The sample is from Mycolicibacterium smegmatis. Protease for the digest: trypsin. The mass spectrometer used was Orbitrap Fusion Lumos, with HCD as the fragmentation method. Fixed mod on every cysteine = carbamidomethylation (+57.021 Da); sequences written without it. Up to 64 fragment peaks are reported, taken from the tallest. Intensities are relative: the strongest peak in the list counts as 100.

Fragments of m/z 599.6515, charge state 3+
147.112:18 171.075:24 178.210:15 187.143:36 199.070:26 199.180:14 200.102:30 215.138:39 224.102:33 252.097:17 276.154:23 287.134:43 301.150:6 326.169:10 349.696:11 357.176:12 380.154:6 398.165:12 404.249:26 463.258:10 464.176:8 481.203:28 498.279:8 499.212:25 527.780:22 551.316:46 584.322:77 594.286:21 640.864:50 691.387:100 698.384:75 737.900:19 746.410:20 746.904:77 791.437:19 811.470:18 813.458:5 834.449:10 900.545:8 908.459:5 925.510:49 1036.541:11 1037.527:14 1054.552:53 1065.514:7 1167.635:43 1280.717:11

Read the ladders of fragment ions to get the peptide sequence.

The precursor at m/z 599.6515, charge 3+, has a neutral mass of 1795.933 Da.

y series read C-terminus first; origin at water plus a proton (19.018):
y1 147.112: +128.094 = K
y2 276.154: +129.042 = E
y3 404.249: +128.095 = K
y4 551.316: +147.067 = F
y5 698.384: +147.068 = F
y6 811.470: +113.086 = L/I
y7 925.510: +114.040 = N
y8 1054.552: +129.042 = E
y9 1167.635: +113.083 = L/I
y10 1280.717: +113.082 = L/I
From the end of the y ladder to the whole peptide (MH+): 516.22 = an unassigned stretch

The steps fix <gap 516.22>LLENLFFKEK, where a mass stands for residues that they leave open. L is written for L/I.

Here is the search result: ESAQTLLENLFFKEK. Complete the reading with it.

516.22 Da is ESAQT, whose residues add up to 516.218.
Whole peptide: calculated 1795.936 Da, measured 1795.933.

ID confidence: 0.99
Interpreted peaks: 147.112 = y1 | 276.154 = y2 | 404.249 = y3 | 551.316 = y4 | 698.384 = y5 | 349.696 = y5 2+ | 811.470 = y6 | 925.510 = y7 | 463.258 = y7 2+ | 1054.552 = y8 | 527.780 = y8 2+ | 1167.635 = y9 | 584.322 = y9 2+ | 1280.717 = y10 | 640.864 = y10 2+ | 691.387 = y11 2+ | 834.449 = y14 2+ | 1036.541 = y8-H2O | 1037.527 = y8-NH3 | 746.410 = y12-H2O 2+ | 746.904 = y12-NH3 2+ | 199.070 = b2-H2O | 398.165 = b4-H2O | 499.212 = b5-H2O | 187.143 = internal TL-CO | 200.102 = internal AQ | 215.138 = internal TL | 287.134 = internal SAQ | 301.150 = internal AQT | 357.176 = internal LEN